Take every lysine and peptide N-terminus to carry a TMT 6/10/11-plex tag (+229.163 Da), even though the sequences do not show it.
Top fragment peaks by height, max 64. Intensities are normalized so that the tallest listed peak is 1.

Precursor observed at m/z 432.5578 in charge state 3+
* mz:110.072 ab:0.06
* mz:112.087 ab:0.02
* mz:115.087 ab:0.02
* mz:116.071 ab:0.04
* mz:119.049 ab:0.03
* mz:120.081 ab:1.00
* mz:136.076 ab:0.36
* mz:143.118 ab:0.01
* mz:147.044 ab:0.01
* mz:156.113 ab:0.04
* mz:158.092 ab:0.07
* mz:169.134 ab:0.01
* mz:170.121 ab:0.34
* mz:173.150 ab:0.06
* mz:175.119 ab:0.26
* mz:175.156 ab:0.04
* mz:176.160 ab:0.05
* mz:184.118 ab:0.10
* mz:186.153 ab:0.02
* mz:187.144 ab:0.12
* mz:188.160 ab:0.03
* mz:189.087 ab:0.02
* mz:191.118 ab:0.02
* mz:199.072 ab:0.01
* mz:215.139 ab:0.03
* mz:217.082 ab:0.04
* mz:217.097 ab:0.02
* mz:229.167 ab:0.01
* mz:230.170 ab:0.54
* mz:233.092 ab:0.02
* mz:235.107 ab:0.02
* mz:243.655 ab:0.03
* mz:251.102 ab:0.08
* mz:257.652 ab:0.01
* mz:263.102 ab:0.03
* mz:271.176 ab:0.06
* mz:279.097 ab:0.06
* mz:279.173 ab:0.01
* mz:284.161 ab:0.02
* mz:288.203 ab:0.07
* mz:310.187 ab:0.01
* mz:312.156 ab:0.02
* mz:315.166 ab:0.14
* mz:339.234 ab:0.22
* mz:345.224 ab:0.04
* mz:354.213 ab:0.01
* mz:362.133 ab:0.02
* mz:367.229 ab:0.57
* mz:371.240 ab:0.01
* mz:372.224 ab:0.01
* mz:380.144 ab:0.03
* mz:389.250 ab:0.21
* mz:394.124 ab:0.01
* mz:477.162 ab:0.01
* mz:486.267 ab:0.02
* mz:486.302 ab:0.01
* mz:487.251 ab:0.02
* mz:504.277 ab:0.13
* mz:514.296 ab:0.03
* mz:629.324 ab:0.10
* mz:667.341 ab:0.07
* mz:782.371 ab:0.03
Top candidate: HFDYDTIR [very strong]
PTMs: only the fixed ones; Molecular formula: C56[13C]4H87N14[15N]O17; Monoisotopic mass: 1294.6509 Da; Precursor error: +0.5 ppm; Matched intensity: 84%; Bond coverage: 7 of 7; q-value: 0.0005; Taxon: Pisum sativum; Precursor neutral mass: 1294.652 Da
Peak assignments: 110.072 immonium H, 112.087 immonium R-NH3, 120.081 immonium F, 136.076 immonium Y, 158.092 y1-NH3, 175.119 y1, 184.118 b1++, 187.144 internal TI-CO, 189.087 internal DT-CO, 199.072 internal DT-H2O, 215.139 internal TI, 217.082 internal DT, 230.170 whole tag, 235.107 internal FD-CO, 251.102 internal DY-CO, 257.652 b2++, 263.102 internal FD, 271.176 y2-NH3, 279.097 internal DY, 288.203 y2, 315.166 b3++, 339.234 a1, 362.133 internal YDT-H2O, 367.229 b1, 371.240 y3-H2O, 372.224 y3-NH3, 380.144 internal YDT, 389.250 y3, 394.124 internal DYD, 486.267 y4-H2O, 486.302 a2, 487.251 y4-NH3, 504.277 y4, 514.296 b2, 629.324 b3, 667.341 y5, 782.371 y6

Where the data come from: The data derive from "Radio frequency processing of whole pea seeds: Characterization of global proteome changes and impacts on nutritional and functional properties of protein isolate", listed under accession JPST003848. The sample was taken from Lathyrus oleraceus subsp. oleraceus. Recorded for this sample: material: seed protein isolate. Peptides were generated by digestion with trypsin. Fragmentation: HCD; instrument: Q Exactive.